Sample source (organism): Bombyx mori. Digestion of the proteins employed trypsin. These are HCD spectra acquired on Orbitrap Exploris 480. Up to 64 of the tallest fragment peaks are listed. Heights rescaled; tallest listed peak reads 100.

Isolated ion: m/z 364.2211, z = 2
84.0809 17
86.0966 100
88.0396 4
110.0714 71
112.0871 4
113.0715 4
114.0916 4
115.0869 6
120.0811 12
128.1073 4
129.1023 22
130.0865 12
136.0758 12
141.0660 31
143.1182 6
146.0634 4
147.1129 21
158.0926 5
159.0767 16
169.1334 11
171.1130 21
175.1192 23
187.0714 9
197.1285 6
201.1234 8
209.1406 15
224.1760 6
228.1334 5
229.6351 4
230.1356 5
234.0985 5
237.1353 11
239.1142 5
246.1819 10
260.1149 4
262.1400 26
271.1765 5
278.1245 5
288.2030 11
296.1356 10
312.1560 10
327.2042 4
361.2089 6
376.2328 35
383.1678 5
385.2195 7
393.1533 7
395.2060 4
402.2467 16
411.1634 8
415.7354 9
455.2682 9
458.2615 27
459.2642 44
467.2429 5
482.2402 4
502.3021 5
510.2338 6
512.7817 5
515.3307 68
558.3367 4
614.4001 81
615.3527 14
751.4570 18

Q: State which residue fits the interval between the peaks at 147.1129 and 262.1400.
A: That is a gap of 115.0271, so it matches aspartate (D) (residue mass 115.0269).

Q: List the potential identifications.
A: LGVPVDK, 98%

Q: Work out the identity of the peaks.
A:
- y1, 147.1129
- y2, 262.1400
- y3, 361.2089
- y4, 458.2615
- y4^2, 229.6351
- b2, 171.1130
- y1-H2O, 129.1023
- y1-NH3, 130.0865
- a2, 143.1182
- int. PVD, 312.1560
- imm K-NH3, 84.0809
- imm L/I, 86.0966
- imm D, 88.0396

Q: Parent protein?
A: Rho GDP-dissociation inhibitor 3 (A0A8R2M278), residues 135 to 141.

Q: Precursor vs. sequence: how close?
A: We calculate m/z 364.2211, so the error is +0.1 ppm.

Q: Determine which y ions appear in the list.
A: y1, y2, y3 and y4.